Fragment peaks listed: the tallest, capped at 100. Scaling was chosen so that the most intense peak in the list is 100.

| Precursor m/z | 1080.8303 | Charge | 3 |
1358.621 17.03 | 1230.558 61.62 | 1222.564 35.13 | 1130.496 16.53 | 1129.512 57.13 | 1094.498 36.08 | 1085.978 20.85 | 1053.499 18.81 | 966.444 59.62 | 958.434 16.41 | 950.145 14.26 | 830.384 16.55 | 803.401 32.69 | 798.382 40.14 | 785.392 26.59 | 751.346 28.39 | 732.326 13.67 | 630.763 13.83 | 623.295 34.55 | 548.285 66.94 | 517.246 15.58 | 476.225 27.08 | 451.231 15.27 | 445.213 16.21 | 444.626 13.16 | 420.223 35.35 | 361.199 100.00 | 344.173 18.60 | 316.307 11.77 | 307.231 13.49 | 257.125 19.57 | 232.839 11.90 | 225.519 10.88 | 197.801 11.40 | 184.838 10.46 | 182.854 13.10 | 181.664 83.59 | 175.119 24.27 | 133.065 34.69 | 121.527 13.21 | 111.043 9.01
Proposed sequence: YSPPPQQPGTPGYAQGQQQTYSQQFDWR, 0.90
Modifications: none
Monoisotopic mass: 3239.4697 Da
Precursor error: -0.2 ppm
Matched intensity: 61%
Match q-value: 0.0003
Source protein: Serine protease PepD (pepD, O53896)
Assigned peaks: y(1) 175.119, internal QQ 257.125, y(2)-NH3 344.173, y(2) 361.199, internal PPPQ 420.223, b(4) 445.213, internal PPQQ 451.231, y(3) 476.225, internal PPPQQ 548.285, y(4) 623.295, y(5) 751.346, b(7) 798.382, y(7) 966.444, b(10) 1053.499, y(18)-NH3++ 1085.978, y(18)++ 1094.498, y(8) 1129.512, y(9) 1230.558, y(10) 1358.621

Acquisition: The sample was obtained from Mycobacterium tuberculosis H37Rv. Protein cleavage by trypsin. Instrument = Orbitrap Eclipse.